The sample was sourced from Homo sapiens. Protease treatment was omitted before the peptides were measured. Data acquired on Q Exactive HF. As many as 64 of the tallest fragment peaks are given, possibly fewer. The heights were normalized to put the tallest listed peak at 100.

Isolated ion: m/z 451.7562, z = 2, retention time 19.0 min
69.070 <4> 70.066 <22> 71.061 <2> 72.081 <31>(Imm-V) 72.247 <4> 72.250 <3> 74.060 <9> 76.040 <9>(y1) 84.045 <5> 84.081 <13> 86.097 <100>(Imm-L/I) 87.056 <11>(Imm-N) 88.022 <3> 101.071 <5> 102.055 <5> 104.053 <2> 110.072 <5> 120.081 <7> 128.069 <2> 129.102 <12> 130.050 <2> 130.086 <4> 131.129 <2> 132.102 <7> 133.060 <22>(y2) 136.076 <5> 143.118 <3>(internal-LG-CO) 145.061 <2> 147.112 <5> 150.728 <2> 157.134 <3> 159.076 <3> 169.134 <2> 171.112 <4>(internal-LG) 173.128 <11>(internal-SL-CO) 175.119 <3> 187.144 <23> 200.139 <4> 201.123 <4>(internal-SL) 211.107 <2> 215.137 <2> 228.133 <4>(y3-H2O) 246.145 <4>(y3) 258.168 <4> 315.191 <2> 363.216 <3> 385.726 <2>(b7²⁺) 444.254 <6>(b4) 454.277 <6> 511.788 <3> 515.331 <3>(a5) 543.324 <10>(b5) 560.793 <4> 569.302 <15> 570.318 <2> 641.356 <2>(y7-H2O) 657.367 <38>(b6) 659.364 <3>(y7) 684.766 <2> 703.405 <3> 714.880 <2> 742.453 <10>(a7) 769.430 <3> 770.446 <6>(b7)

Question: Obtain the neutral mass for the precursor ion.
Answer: Subtract 1.00728 from the m/z and multiply the result by 2: 901.498 Da.

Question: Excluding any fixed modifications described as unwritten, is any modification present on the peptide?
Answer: No, nothing to report.

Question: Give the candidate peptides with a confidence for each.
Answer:
- SRSLVNLGG	0.98

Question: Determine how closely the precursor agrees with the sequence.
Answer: Theoretical m/z = 451.7563, thus error = -0.3 ppm.